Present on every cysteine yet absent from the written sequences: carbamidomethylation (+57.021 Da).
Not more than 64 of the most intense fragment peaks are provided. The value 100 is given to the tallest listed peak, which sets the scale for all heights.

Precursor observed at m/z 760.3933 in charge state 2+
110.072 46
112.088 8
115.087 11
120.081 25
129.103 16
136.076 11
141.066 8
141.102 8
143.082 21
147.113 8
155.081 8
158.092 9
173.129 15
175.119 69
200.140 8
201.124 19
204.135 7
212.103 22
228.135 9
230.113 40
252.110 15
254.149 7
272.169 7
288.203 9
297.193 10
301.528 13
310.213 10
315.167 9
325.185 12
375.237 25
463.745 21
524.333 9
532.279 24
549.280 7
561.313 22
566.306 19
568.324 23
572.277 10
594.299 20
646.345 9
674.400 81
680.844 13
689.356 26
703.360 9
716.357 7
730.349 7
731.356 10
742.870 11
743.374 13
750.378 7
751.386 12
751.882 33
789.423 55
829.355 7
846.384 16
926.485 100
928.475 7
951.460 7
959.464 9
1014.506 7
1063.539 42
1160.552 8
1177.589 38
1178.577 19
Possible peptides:
#1 AASLNHHDLWSLR	99%
Mods: none; Matched intensity: 77%; Backbone bonds with an ion: 11 of 12; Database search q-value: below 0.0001; Neutral mass: 1518.772 Da; Residues the ladder does not order: none
Fragment matches: 110.07 is H immonium | 112.09 is R-NH3 immonium | 115.09 is a2 | 143.08 is b2 | 158.09 is y1-NH3 | 173.13 is int(SL-CO) | 175.12 is y1 | 200.14 is int(LN-CO) | 201.12 is int(SL) | 212.10 is b3-H2O | 228.14 is int(LN) | 230.11 is b3 | 252.11 is int(NH) | 288.20 is y2 | 315.17 is int(SLN) | 325.19 is b4-H2O | 375.24 is y3 | 463.75 is y7++ | 532.28 is y8++ | 561.31 is y4 | 566.31 is a6 | 594.30 is b6 | 674.40 is y5 | 680.84 is y11-NH3++ | 689.36 is y11++ | 703.36 is a7 | 716.36 is y12-NH3++ | 731.36 is b7 | 751.39 is precursor-H2O++ | 751.88 is precursor-NH3++ | 789.42 is y6 | 829.36 is b8-NH3 | 846.38 is b8 | 926.49 is y7 | 959.46 is b9 | 1063.54 is y8 | 1160.55 is y9-NH3 | 1177.59 is y9

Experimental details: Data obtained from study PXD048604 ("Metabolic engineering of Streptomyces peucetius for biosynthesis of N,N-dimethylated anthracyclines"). Source species: Streptomyces peucetius subsp. caesius. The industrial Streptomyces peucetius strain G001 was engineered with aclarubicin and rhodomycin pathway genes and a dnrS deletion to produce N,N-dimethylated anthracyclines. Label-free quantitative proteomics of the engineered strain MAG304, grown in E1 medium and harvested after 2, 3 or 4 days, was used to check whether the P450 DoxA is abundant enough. Digestion enzyme: trypsin. Instrument and fragmentation method: Q Exactive HF, HCD.